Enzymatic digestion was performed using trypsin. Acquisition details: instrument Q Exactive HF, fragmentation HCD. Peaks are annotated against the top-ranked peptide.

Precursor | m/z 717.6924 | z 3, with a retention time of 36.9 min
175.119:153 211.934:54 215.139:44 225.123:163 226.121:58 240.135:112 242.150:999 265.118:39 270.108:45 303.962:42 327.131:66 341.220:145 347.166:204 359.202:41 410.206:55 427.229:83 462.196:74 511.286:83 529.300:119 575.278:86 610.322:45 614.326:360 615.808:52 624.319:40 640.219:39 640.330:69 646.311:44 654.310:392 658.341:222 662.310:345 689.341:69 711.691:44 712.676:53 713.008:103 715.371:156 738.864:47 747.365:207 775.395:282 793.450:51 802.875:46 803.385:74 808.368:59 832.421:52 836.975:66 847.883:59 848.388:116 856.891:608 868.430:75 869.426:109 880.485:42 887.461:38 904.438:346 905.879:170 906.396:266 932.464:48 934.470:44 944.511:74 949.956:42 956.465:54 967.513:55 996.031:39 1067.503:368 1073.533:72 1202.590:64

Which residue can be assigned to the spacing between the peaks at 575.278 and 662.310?
The gap amounts to 87.032; the matching residue is serine (S) at residue mass 87.032.

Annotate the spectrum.
175.119 y1 +R, 347.166 y3 +GD, 462.196 y4 +D, 575.278 y5 +I, 662.310 y6 +S, 775.395 y7 +I, 904.438 y8 +E, 1067.503 y9 +Y, 747.365 y13(2+), 868.430 y15(2+) +LE, 932.464 y16(2+) +K, 529.300 b5, 658.341 b6 +E, 956.465 b9 +PSN, 624.319 b11(2+) +KY, 646.311 y11-H2O(2+), 802.875 y14-H2O(2+), 270.108 b3-H2O, 511.286 b5-H2O, 640.330 b6-H2O, 615.808 b11-NH3(2+), 711.691 precursor-H2O(3+), 427.229 internal-PSNK

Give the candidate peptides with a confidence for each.
GTEKLEPSNKYEISIDGDR [very strong, 99%]

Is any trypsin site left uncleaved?
Yes; the enzyme missed 2, after K4 and K10.

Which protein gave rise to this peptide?
Titin (Ttn, A2ASS6), residues 9581 to 9599.

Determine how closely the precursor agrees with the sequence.
The calculated m/z comes out at 717.6903, for an error of +2.9 ppm.